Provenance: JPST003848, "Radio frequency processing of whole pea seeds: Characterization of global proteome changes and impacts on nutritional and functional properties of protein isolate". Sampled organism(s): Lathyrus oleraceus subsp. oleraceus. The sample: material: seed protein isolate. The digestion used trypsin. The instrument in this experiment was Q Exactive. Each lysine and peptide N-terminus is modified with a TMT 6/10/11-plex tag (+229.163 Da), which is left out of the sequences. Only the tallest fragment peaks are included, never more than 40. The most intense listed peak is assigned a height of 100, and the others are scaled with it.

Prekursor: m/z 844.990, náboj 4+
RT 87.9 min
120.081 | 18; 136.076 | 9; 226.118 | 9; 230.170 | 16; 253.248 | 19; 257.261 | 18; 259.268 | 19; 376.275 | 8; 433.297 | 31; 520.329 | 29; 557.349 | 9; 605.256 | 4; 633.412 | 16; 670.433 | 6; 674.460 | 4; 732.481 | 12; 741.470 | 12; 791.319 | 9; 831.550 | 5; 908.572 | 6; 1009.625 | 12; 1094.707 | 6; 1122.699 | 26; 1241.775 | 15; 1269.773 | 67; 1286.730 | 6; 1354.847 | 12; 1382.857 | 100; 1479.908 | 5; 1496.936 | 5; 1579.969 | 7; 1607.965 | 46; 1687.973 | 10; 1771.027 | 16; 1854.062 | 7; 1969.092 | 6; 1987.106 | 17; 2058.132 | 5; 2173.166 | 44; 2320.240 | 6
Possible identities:
1) SKPHTLFLPQYTDADFILVVLSGK [50%]
2) SKPHTIFLPQYTDADFILVVLSGK [50%]
These differ only by I and L, which have the same mass.
Precursor neutral mass: 3375.931 Da
Marked peaks, assuming the first:
120.081,imm. F
136.076,imm. Y
226.118,int. PQ
230.170,tag ion
376.275,y1
433.297,y2
520.329,y3
605.256,int. PQYTD
633.412,y4
674.460,b2
732.481,y5
831.550,y6
908.572,b4
1009.625,b5
1094.707,a6
1122.699,b6
1241.775,a7
1269.773,b7
1382.857,b8
1479.908,b9
1579.969,a10
1607.965,b10
1771.027,b11
1854.062,b12-18
1969.092,b13-18
1987.106,b13
2058.132,b14
2173.166,b15
2320.240,b16